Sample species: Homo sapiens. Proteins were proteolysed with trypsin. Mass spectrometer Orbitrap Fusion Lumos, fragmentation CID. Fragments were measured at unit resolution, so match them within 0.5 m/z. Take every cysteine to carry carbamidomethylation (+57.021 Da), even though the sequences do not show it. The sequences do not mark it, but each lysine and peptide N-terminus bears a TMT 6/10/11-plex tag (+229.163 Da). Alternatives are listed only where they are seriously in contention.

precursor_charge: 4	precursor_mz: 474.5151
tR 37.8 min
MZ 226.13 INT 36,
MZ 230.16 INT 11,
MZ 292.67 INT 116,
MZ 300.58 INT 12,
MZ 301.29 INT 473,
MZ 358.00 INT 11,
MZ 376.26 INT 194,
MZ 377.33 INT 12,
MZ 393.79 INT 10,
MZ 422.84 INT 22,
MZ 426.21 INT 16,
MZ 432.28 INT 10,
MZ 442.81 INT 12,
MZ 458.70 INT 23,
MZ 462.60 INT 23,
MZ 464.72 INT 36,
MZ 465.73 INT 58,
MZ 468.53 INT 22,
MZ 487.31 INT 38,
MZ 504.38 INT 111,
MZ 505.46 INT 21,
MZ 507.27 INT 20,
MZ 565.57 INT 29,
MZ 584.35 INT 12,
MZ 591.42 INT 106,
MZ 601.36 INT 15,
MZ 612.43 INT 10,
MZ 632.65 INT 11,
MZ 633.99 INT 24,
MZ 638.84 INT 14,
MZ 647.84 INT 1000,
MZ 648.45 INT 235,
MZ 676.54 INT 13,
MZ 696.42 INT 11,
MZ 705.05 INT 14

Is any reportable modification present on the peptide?
No reportable modification.

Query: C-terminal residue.
K = lysine.

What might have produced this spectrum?
QDAQSLHGDIPQK
Est. probability: 0.99
Alternatives: nothing close

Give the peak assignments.
b10^2+: 647.84
y3^2+: 301.29
y1: 376.26
y2: 504.38
b9^2+: 591.42
y2-NH3: 487.31
y1 iso1: 377.33

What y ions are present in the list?
y1, y2 and y3.

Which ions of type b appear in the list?
b9 and b10.

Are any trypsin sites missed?
There are none.